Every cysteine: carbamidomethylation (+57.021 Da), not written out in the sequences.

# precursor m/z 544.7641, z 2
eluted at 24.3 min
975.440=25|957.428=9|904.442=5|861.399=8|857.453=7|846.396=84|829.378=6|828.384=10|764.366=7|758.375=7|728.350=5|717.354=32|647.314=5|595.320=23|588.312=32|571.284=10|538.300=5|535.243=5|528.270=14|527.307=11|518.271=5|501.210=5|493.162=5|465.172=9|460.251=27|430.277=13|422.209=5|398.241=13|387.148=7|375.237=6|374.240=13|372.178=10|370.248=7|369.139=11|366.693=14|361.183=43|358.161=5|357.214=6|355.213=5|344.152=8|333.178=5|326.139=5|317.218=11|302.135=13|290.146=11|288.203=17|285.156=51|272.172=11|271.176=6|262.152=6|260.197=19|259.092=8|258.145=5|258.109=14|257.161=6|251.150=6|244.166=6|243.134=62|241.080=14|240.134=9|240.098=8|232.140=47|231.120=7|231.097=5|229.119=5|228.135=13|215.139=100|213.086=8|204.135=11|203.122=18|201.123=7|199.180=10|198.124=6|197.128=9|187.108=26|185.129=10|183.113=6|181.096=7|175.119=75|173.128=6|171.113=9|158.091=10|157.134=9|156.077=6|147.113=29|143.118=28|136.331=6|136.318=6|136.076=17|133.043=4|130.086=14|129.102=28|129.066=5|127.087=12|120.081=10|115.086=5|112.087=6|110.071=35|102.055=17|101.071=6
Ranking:
#1 LEEENEGLR [secure]
Modifications: none
Formula: C44H73N13O19
Precursor mass error: -0.8 ppm
Share of listed intensity explained: 35%
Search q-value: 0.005
Precursor neutral mass: 1087.514 Da
Order not fixed by the main ion series: N5-G7
Fragment matches:
102.06,imm. E
112.09,imm. R-NH3
158.09,y1-NH3+
175.12,y1+
215.14,a2+
243.13,b2+
271.18,y2-NH3+
288.20,y2+
372.18,b3+
571.28,y5-NH3+
588.31,y5+
717.35,y6+
828.38,y7-H2O+
829.38,y7-NH3+
846.40,y7+
957.43,y8-H2O+
975.44,y8+

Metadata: The study covers Homo sapiens and Mus musculus. The sample: material: pancreatic islets. enzyme=trypsin. Fragment spectra were generated by HCD and measured on Q Exactive.